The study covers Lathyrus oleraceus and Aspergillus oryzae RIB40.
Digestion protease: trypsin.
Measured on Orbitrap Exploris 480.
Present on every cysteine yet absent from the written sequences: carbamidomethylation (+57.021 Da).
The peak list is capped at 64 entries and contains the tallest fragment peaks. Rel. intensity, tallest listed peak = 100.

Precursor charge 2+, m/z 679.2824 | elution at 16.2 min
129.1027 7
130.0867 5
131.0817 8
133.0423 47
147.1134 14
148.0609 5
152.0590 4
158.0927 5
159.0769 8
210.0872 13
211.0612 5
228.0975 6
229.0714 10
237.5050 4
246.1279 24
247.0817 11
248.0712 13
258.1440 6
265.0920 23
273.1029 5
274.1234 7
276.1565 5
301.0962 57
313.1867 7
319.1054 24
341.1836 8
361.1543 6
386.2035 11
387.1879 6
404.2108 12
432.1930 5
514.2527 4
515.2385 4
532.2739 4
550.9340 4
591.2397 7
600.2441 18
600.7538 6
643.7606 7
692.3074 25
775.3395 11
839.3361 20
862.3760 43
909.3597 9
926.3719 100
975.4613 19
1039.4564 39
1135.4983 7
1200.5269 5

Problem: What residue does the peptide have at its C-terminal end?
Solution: Lysine, written K.

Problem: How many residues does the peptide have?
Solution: The peptide has 11 residues.

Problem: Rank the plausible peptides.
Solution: ASCLSM[Oxidation]CQQEK (0.99)

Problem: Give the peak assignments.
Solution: {"147.1134": "y1", "276.1565": "y2", "404.2108": "y3", "532.2739": "y4", "692.3074": "y5", "839.3361": "y6", "926.3719": "y7", "1039.4564": "y8", "600.2441": "y9++", "643.7606": "y10++", "159.0769": "b2", "319.1054": "b3", "432.1930": "b4", "129.1027": "y1-H2O", "130.0867": "y1-NH3", "258.1440": "y2-H2O", "386.2035": "y3-H2O", "387.1879": "y3-NH3", "515.2385": "y4-NH3", "775.3395": "y6-CH4SO", "862.3760": "y7-CH4SO", "909.3597": "y7-NH3", "975.4613": "y8-CH4SO", "591.2397": "y9-H2O++", "301.0962": "b3-H2O", "131.0817": "a2", "246.1279": "internal CL-CO", "248.0712": "internal SC", "274.1234": "internal CL", "361.1543": "internal SCL", "133.0423": "imm. C(cam)"}

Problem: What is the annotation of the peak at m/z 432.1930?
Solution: m/z 432.1930, ion b4, the first 4 residues (ASCL), charge 1+.

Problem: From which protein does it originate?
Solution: AsorizinA (oeiA, A0A0H5BJN0, Aspergillus oryzae), residues 68 to 78; the same sequence is also encoded elsewhere (other genes: 1).

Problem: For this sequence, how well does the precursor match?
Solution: Computed m/z 679.2809, giving +2.2 ppm error.